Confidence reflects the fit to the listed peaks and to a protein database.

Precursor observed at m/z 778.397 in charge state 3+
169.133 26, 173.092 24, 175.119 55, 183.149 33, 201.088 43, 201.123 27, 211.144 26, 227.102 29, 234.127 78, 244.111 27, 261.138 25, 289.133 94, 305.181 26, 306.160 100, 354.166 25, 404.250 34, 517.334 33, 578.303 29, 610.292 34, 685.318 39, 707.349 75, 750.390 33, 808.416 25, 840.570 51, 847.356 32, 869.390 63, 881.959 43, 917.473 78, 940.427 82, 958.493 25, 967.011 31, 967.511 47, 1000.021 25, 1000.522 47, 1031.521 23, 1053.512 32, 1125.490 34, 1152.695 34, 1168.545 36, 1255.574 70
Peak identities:
  173.092 a2+
  175.119 y1+
  201.088 b2+
  808.416 y13++
  881.959 y14++
  917.473 y15++
  958.493 y16-NH3++
  967.011 y16++
  967.511 y16++ M+1
  1031.521 y17++
Peptide call: EAAEVAFENRSEEELNKVLR
Confidence: good
Theoretical neutral mass: 2332.1659 Da
Share of listed intensity explained: 23%
Bond coverage: 7 of 19
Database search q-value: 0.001
From protein: Vacuolar protein sorting-associated protein 16 homolog (DPMN_074955, A0A9D4BNX6)
Residues: 180-199
Species: Dreissena polymorpha
Measured neutral mass: 2332.169 Da

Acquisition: Origin (species): Dreissena polymorpha. Protein digestion was performed with trypsin. The instrument in this experiment was Q Exactive HF.